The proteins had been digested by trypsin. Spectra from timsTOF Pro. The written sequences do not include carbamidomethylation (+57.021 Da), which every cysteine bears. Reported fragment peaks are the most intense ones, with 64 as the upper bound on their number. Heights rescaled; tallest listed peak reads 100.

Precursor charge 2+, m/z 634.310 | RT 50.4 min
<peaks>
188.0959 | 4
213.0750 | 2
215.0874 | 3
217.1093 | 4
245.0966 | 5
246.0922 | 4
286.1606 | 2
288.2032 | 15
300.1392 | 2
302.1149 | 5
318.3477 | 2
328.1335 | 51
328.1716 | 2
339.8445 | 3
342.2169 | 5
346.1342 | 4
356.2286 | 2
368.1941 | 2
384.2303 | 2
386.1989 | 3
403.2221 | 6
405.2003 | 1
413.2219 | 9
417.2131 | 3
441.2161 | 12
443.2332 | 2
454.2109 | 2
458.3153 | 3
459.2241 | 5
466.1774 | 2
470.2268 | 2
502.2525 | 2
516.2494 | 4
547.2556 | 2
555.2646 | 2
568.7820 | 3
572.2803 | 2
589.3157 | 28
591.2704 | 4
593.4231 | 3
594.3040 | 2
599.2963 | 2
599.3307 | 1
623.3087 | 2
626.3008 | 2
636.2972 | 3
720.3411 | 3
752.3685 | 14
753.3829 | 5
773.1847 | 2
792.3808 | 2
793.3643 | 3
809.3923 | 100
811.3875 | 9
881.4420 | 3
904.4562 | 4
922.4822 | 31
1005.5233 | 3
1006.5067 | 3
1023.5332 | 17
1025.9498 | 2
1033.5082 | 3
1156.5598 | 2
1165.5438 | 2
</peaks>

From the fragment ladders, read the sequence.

Precursor record: m/z 634.310 | charge 2+ | neutral mass 1266.605 Da.

Beginning at water plus a proton (19.018), read the y ions from the C-terminus:
y2 288.2032: +269.1854 = a gap that may be L/I + R (this step gives no order)
y3 403.2221: +115.0189 = D
y4 589.3157: +186.0936 = W
y5 752.3685: +163.0528 = Y
y6 809.3923: +57.0238 = G
y7 922.4822: +113.0899 = L/I
y8 1023.5332: +101.0510 = T
Mass difference, last y ion to MH+: 244.08 = a gap that may be D + E, or M(+15.99) + P (this step gives no order)

Start at 1.007 (a proton) and follow the b series from the N-terminus:
b2 245.0966: +244.0893 = a gap that may be D + E, or M(+15.99) + P (this step gives no order)
b4 459.2241: +214.1275 = a gap that may be L/I + T (this step gives no order)
b5 516.2494: +57.0253 = G

From these steps alone: <gap 244.0893>TLGYWD<gap 269.1854>. L is written for L/I.

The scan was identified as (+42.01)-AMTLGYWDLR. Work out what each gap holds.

(+42.01)-AM accounts for the 244.0893 gap (calc. 244.088).
LR accounts for the 269.1854 gap (calc. 269.185).
The whole peptide comes to 1266.607 Da, against 1266.605 measured.

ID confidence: very high, 99%
Matched peaks:
* 245.0966 = b(2)
* 288.2032 = y(2)
* 302.1149 = int. WD
* 328.1335 = b(3)-18
* 386.1989 = y(3)-17
* 403.2221 = y(3)
* 405.2003 = y(6)^2+
* 441.2161 = b(4)-18
* 459.2241 = b(4)
* 516.2494 = b(5)
* 568.7820 = y(9)-18^2+
* 572.2803 = y(4)-17
* 589.3157 = y(4)
* 752.3685 = y(5)
* 792.3808 = y(6)-17
* 809.3923 = y(6)
* 904.4562 = y(7)-18
* 922.4822 = y(7)
* 1005.5233 = y(8)-18
* 1006.5067 = y(8)-17
* 1023.5332 = y(8)